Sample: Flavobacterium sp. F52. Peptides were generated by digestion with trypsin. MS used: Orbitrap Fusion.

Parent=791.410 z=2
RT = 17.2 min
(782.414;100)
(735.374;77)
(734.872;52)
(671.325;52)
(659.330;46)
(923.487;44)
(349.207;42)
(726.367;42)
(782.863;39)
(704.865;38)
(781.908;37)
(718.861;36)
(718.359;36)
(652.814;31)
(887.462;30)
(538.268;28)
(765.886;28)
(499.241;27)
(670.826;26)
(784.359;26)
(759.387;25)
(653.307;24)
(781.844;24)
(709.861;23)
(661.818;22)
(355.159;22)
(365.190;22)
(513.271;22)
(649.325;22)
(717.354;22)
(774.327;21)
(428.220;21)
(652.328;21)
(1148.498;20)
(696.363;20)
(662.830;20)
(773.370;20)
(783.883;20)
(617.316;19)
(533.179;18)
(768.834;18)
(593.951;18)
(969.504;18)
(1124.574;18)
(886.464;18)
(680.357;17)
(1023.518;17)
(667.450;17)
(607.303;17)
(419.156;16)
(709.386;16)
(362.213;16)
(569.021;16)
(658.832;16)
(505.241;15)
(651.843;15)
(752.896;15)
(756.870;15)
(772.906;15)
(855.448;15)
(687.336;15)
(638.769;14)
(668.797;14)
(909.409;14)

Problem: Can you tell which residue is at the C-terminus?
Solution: Residue: lysine (K).

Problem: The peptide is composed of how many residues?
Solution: A total of 13 residues.

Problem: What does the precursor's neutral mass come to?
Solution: 1580.805 Da, obtained as 2 × (m/z − 1.00728).

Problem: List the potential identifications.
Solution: {"IKESTHNIFYTTK": 0.90}

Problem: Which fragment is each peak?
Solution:
- precursor-18^2, 782.414
- y12^2 iso1, 735.374
- y12^2, 734.872
- y5, 659.330
- b8, 923.487
- y3, 349.207
- y12-17^2, 726.367
- b12^2 iso1, 718.861
- b12^2, 718.359
- y11^2, 670.826
- y11-18^2, 661.818
- internal HNI, 365.190
- b6, 696.363
- b10^2, 617.316
- y9, 1124.574
- y7, 886.464
- y8, 1023.518
- b11-18^2, 658.832

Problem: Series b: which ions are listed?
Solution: b6, b8, b10 and b12.

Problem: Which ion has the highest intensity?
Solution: m/z 782.414 is labelled precursor-18^2, which refers to the whole peptide after loss of water.

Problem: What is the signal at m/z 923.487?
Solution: The annotation at m/z 923.487 is b8, which stands for the first 8 residues (IKESTHNI), charge 1+.

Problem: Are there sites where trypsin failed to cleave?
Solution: Cleavage did not occur after K2; the total is 1.